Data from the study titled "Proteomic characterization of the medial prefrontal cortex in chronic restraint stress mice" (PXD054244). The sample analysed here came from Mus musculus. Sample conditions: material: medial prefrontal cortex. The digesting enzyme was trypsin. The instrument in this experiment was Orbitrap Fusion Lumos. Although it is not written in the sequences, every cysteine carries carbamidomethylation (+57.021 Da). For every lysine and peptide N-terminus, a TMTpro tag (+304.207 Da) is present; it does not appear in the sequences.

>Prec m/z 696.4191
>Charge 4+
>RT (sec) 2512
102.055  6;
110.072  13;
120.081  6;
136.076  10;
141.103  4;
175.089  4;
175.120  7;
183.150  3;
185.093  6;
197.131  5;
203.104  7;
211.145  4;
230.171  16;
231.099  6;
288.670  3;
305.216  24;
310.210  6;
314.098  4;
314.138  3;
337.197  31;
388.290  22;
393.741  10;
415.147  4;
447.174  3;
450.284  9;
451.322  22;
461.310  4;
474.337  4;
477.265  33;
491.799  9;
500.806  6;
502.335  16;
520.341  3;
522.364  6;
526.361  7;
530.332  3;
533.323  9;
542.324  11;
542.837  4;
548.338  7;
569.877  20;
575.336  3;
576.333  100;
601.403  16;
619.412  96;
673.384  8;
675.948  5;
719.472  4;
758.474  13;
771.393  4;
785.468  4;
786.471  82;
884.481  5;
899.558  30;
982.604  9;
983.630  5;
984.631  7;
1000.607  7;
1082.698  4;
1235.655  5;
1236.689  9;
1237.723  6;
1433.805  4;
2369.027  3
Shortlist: {"GDVPILTTEDSIVSKPAK": 0.99}
PTMs: only the fixed ones; Formula: C106[13C]21H215N23[15N]6O38; Precursor error: +5.9 ppm; Intensity explained: 67%; From protein: Metaxin (Mtx3, D3YTP3); Organism: Mus musculus
Marked peaks: b3 (576.333); y3 (619.412); b5 (786.471); b2 (477.265); b6 (899.558); cleaved tag (305.216); y1 (451.322); y5^2+ (569.877); y3-H2O (601.403); internal SK-H2O (502.335); a5 (758.474); b4 (673.384); a3 (548.338); b7 (1000.607); internal TT (203.104); y4^2+ (526.361); internal TT-H2O (185.093); y2 (522.364); internal TE (231.099); y3^2+ (310.210); imm(E) (102.055); y7^2+ (675.948); internal VP (197.131); internal PI (211.145); y8^2+ (719.472); internal TTED (447.174); internal SK (520.341); internal PI-CO (183.150)